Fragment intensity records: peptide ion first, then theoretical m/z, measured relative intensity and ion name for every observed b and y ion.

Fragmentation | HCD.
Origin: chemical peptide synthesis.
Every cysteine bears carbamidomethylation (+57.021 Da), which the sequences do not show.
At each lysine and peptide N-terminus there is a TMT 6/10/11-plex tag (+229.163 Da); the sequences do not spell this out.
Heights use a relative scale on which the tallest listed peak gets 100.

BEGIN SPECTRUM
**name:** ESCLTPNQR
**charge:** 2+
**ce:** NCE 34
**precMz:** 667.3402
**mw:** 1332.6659
n | m/z (Th) | Int. | Ion
:-: | :-: | :-: | :-:
1 | 175.119 | 45 | y1
2 | 303.178 | 12 | y2
3 | 359.213 | 51 | b1
4 | 417.220 | 2 | y3
5 | 446.245 | 16 | b2
6 | 514.273 | 37 | y4
7 | 606.275 | 30 | b3
8 | 615.321 | 20 | y5
9 | 719.360 | 44 | b4
10 | 728.405 | 11 | y6
11 | 820.407 | 100 | b5
12 | 888.436 | 11 | y7
13 | 975.468 | 38 | y8
14 | 1031.503 | 11 | b7
15 | 1159.562 | 14 | b8
END SPECTRUM

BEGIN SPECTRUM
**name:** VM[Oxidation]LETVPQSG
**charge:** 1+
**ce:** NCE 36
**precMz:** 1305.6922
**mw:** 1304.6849
n | m/z (Th) | Int. | Ion
:-: | :-: | :-: | :-:
1 | 291.130 | 4 | y3
2 | 329.239 | 100 | b1
3 | 388.183 | 30 | y4
4 | 476.274 | 45 | b2
5 | 487.251 | 4 | y5
6 | 589.358 | 19 | b3
7 | 718.401 | 77 | b4
8 | 819.448 | 89 | b5
9 | 918.517 | 17 | b6
END SPECTRUM

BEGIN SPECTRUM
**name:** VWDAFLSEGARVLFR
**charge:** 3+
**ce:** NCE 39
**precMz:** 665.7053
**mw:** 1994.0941
n | m/z (Th) | Int. | Ion
:-: | :-: | :-: | :-:
1 | 175.119 | 81 | y1
2 | 322.187 | 10 | y2
3 | 329.239 | 47 | b1
4 | 381.243 | 1 | y6^2
5 | 409.753 | 78 | y7^2
6 | 435.271 | 11 | y3
7 | 474.275 | 5 | y8^2
8 | 515.318 | 9 | b2
9 | 517.791 | 7 | y9^2
10 | 534.340 | 17 | y4
11 | 574.333 | 4 | y10^2
12 | 630.345 | 82 | b3
13 | 647.867 | 7 | y11^2
14 | 683.385 | 100 | y12^2
15 | 701.382 | 84 | b4
16 | 731.388 | 11 | b11^2
17 | 740.899 | 16 | y13^2
18 | 780.922 | 7 | b12^2
19 | 818.500 | 6 | y7
20 | 833.939 | 44 | y14^2
21 | 837.464 | 12 | b13^2
22 | 848.450 | 58 | b5
23 | 910.998 | 16 | b14^2
24 | 961.534 | 8 | b6
25 | 1034.574 | 3 | y9
26 | 1048.567 | 4 | b7
27 | 1147.658 | 2 | y10
28 | 1177.609 | 2 | b8
END SPECTRUM

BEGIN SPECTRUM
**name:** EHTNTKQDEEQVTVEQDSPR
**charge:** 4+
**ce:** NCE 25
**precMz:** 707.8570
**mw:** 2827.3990
n | m/z (Th) | Int. | Ion
:-: | :-: | :-: | :-:
1 | 272.172 | 11 | y2
2 | 359.204 | 26 | y3
3 | 366.170 | 7 | y6^2
4 | 415.704 | 7 | y7^2
5 | 433.247 | 4 | b7^3
6 | 466.228 | 19 | y8^2
7 | 471.589 | 11 | b8^3
8 | 474.231 | 22 | y4
9 | 496.272 | 4 | b2
10 | 514.604 | 11 | b9^3
11 | 515.762 | 4 | y9^2
12 | 557.618 | 19 | b10^3
13 | 600.304 | 85 | b11^3
14 | 602.289 | 41 | y5
15 | 633.327 | 78 | b12^3
16 | 644.312 | 7 | y11^2
17 | 667.009 | 26 | b13^3
18 | 673.006 | 11 | y15^3
19 | 706.880 | 11 | b8^2
20 | 731.332 | 100 | y6
21 | 743.046 | 11 | b15^3
22 | 830.400 | 56 | y7
23 | 835.923 | 15 | b10^2
24 | 899.952 | 26 | b11^2
25 | 931.448 | 96 | y8
26 | 949.486 | 19 | b12^2
27 | 1000.010 | 7 | b13^2
28 | 1030.516 | 26 | y9
29 | 1049.544 | 4 | b14^2
END SPECTRUM

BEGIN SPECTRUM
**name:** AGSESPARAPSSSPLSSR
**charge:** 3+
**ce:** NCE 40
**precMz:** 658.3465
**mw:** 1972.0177
n | m/z (Th) | Int. | Ion
:-: | :-: | :-: | :-:
1 | 175.119 | 57 | y1
2 | 262.151 | 10 | y2
3 | 280.164 | 7 | y5^2
4 | 301.207 | 17 | b1
5 | 349.183 | 10 | y3
6 | 358.229 | 8 | b2
7 | 367.196 | 4 | y7^2
8 | 445.261 | 16 | b3
9 | 459.238 | 8 | y9^2
10 | 462.267 | 3 | y4
11 | 493.267 | 42 | b8^2
12 | 494.757 | 1 | y10^2
13 | 528.785 | 7 | b9^2
14 | 559.320 | 27 | y5
15 | 572.807 | 4 | y11^2
16 | 574.303 | 58 | b4
17 | 608.326 | 2 | y12^2
18 | 620.828 | 7 | b11^2
19 | 646.352 | 15 | y6
20 | 656.852 | 12 | y13^2
21 | 661.335 | 80 | b5
22 | 664.344 | 19 | b12^2
23 | 700.368 | 41 | y14^2
24 | 707.860 | 60 | b13^2
25 | 733.384 | 18 | y7
26 | 756.386 | 10 | b14^2
27 | 758.388 | 2 | b6
28 | 764.889 | 3 | y15^2
29 | 808.405 | 4 | y16^2
30 | 812.928 | 15 | b15^2
31 | 820.416 | 28 | y8
32 | 829.425 | 18 | b7
33 | 836.916 | 19 | y17^2
34 | 856.444 | 8 | b16^2
35 | 899.960 | 23 | b17^2
36 | 917.469 | 100 | y9
37 | 988.506 | 52 | y10
38 | 1056.564 | 1 | b9
39 | 1414.712 | 1 | b13
40 | 1511.765 | 2 | b14
END SPECTRUM

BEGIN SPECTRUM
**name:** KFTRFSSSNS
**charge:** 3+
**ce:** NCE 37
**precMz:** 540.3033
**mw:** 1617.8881
n | m/z (Th) | Int. | Ion
:-: | :-: | :-: | :-:
1 | 106.050 | 76 | y1
2 | 220.093 | 37 | y2
3 | 294.218 | 63 | b1^2
4 | 307.125 | 5 | y3
5 | 367.752 | 29 | b2^2
6 | 418.276 | 26 | b3^2
7 | 569.860 | 11 | b5^2
8 | 587.428 | 11 | b1
9 | 613.377 | 21 | b6^2
10 | 656.893 | 34 | b7^2
11 | 700.409 | 100 | b8^2
12 | 757.430 | 79 | b9^2
13 | 885.406 | 8 | y8
14 | 1032.474 | 18 | y9
END SPECTRUM

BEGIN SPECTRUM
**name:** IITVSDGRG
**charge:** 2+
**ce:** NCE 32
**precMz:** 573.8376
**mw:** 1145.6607
n | m/z (Th) | Int. | Ion
:-: | :-: | :-: | :-:
1 | 232.140 | 3 | y2
2 | 289.162 | 100 | y3
3 | 343.254 | 28 | b1
4 | 404.189 | 2 | y4
5 | 456.338 | 18 | b2
6 | 491.221 | 3 | y5
7 | 536.322 | 13 | b8^2
8 | 557.386 | 18 | b3
9 | 590.289 | 4 | y6
10 | 656.454 | 17 | b4
11 | 691.337 | 18 | y7
12 | 743.486 | 11 | b5
13 | 804.421 | 41 | y8
14 | 858.513 | 85 | b6
15 | 915.535 | 6 | b7
END SPECTRUM

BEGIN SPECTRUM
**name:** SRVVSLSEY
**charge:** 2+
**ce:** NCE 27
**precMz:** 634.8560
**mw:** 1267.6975
n | m/z (Th) | Int. | Ion
:-: | :-: | :-: | :-:
1 | 182.081 | 13 | y1
2 | 311.124 | 2 | y2
3 | 336.224 | 4 | b4^2
4 | 379.740 | 6 | b5^2
5 | 398.156 | 4 | y3
6 | 436.282 | 8 | b6^2
7 | 473.303 | 2 | b2
8 | 479.798 | 18 | b7^2
9 | 544.319 | 100 | b8^2
10 | 572.372 | 1 | b3
11 | 671.440 | 5 | b4
12 | 758.472 | 4 | b5
13 | 871.556 | 11 | b6
14 | 952.510 | 1 | y8
15 | 958.588 | 12 | b7
16 | 1087.631 | 12 | b8
END SPECTRUM

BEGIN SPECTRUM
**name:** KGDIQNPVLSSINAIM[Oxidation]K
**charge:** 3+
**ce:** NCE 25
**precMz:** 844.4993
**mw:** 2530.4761
n | m/z (Th) | Int. | Ion
:-: | :-: | :-: | :-:
1 | 376.276 | 15 | y1
2 | 380.242 | 22 | b3^2
3 | 411.241 | 4 | y5^2
4 | 500.813 | 10 | b5^2
5 | 523.311 | 25 | y2
6 | 554.815 | 4 | y8^2
7 | 557.835 | 53 | b6^2
8 | 606.361 | 20 | b7^2
9 | 611.357 | 4 | y9^2
10 | 636.395 | 22 | y3
11 | 655.895 | 97 | b8^2
12 | 707.432 | 15 | y4
13 | 709.418 | 14 | y11^2
14 | 712.437 | 100 | b9^2
15 | 755.953 | 39 | b10^2
16 | 759.477 | 4 | b3
17 | 799.469 | 29 | b11^2
18 | 821.475 | 59 | y5
19 | 856.011 | 42 | b12^2
20 | 913.033 | 29 | b13^2
21 | 934.559 | 15 | y6
22 | 948.551 | 38 | b14^2
23 | 1000.619 | 5 | b5
24 | 1005.093 | 14 | b15^2
25 | 1021.591 | 15 | y7
26 | 1078.611 | 7 | b16^2
27 | 1108.623 | 33 | y8
28 | 1114.662 | 10 | b6
29 | 1221.707 | 15 | y9
30 | 1310.783 | 4 | b8
31 | 1417.829 | 4 | y11
END SPECTRUM

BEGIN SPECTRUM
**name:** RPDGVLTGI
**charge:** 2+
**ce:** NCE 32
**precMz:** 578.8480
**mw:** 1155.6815
n | m/z (Th) | Int. | Ion
:-: | :-: | :-: | :-:
1 | 132.102 | 18 | y1
2 | 189.123 | 49 | y2
3 | 290.171 | 49 | y3
4 | 328.190 | 12 | b4^2
5 | 377.724 | 28 | b5^2
6 | 386.271 | 16 | b1
7 | 403.255 | 9 | y4
8 | 434.266 | 88 | b6^2
9 | 484.790 | 100 | b7^2
10 | 513.301 | 91 | b8^2
11 | 559.345 | 6 | y6
12 | 598.351 | 51 | b3
13 | 655.372 | 6 | b4
14 | 754.441 | 28 | b5
15 | 771.425 | 7 | y8
16 | 867.525 | 43 | b6
17 | 968.573 | 12 | b7
18 | 1025.594 | 10 | b8
END SPECTRUM

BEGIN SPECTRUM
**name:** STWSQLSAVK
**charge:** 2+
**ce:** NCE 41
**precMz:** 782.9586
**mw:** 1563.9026
n | m/z (Th) | Int. | Ion
:-: | :-: | :-: | :-:
1 | 317.202 | 76 | b1
2 | 376.276 | 100 | y1
3 | 418.250 | 78 | b2
4 | 475.344 | 38 | y2
5 | 546.381 | 29 | y3
6 | 604.329 | 36 | b3
7 | 633.413 | 51 | y4
8 | 691.361 | 53 | b4
9 | 746.497 | 23 | y5
10 | 819.420 | 57 | b5
11 | 874.556 | 8 | y6
12 | 932.504 | 25 | b6
13 | 961.588 | 13 | y7
14 | 1019.536 | 26 | b7
15 | 1090.573 | 8 | b8
16 | 1147.667 | 2 | y8
17 | 1189.641 | 6 | b9
END SPECTRUM

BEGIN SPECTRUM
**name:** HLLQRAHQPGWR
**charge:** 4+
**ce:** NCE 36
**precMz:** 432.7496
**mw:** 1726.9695
n | m/z (Th) | Int. | Ion
:-: | :-: | :-: | :-:
1 | 175.119 | 92 | y1
2 | 184.118 | 15 | b1^2
3 | 258.140 | 20 | y4^2
4 | 361.198 | 6 | y2
5 | 367.229 | 80 | b1
6 | 405.242 | 7 | b8^3
7 | 418.220 | 48 | y3
8 | 439.282 | 34 | b5^2
9 | 474.801 | 17 | b6^2
10 | 480.313 | 32 | b2
11 | 515.273 | 100 | y4
12 | 543.330 | 63 | b7^2
13 | 568.297 | 13 | y9^2
14 | 593.397 | 7 | b3
15 | 607.359 | 10 | b8^2
16 | 624.839 | 10 | y10^2
17 | 681.381 | 7 | y11^2
18 | 721.456 | 7 | b4
19 | 948.594 | 7 | b6
END SPECTRUM

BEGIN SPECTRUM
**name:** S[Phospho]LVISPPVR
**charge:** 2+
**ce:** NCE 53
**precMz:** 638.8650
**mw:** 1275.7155
n | m/z (Th) | Int. | Ion
:-: | :-: | :-: | :-:
1 | 175.119 | 100 | y1
2 | 274.187 | 4 | y2
3 | 371.240 | 11 | y3
4 | 397.169 | 17 | b1
5 | 468.293 | 38 | y4
6 | 510.253 | 2 | b2
7 | 555.325 | 12 | y5
8 | 609.321 | 11 | b3
9 | 668.409 | 6 | y6
10 | 722.405 | 2 | b4
11 | 767.477 | 3 | y7
12 | 880.561 | 2 | y8
END SPECTRUM